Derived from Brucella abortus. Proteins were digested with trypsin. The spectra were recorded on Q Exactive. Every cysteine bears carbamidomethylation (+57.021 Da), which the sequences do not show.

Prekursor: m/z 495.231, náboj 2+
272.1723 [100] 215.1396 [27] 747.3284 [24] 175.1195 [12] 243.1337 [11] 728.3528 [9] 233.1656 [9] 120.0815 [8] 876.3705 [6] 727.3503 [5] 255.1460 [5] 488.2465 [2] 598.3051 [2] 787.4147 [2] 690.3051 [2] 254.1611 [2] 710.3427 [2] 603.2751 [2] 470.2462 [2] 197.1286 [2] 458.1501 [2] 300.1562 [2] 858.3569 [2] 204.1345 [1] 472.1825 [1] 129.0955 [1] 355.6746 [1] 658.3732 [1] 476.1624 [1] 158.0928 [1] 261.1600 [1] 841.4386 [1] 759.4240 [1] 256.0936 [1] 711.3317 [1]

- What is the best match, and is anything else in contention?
  LEGSDTDPR
Match confidence: secure

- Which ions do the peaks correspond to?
  158.0928  y1-NH3
175.1195  y1
215.1396  a2
243.1337  b2
254.1611  y2-H2O
255.1460  y2-NH3
272.1723  y2
300.1562  b3
488.2465  y4
603.2751  y5
690.3051  y6
747.3284  y7
858.3569  y8-H2O
876.3705  y8